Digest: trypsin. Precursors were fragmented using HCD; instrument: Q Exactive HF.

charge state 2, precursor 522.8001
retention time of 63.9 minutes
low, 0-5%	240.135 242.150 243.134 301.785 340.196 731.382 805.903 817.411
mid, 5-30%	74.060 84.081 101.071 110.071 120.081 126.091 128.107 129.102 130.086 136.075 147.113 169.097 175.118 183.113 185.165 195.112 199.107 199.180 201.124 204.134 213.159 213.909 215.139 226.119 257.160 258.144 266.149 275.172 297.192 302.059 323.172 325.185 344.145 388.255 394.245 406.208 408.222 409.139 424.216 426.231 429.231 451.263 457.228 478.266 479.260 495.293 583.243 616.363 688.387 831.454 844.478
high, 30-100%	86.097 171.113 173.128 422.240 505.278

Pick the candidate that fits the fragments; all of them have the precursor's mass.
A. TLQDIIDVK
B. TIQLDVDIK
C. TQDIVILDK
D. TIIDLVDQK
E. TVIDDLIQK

Choice E (TVIDDLIQK). A count of matched b and y ions gives 2 for A, 2 for B, 1 for C, 3 for D and 8 for E.

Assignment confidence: 99%
Peak identities:
173.128: a2
86.097: L/I immonium
201.124: b2
344.145: IDD internal
457.228: IDDL internal
258.144: y2-NH3
147.113: y1
844.478: y7
129.102: y1-H2O
275.172: y2
101.071: Q immonium
257.160: y2-H2O
130.086: y1-NH3
616.363: y5
388.255: y3
429.231: b4
183.113: b2-H2O
84.081: K-NH3 immonium
74.060: a1
731.382: y6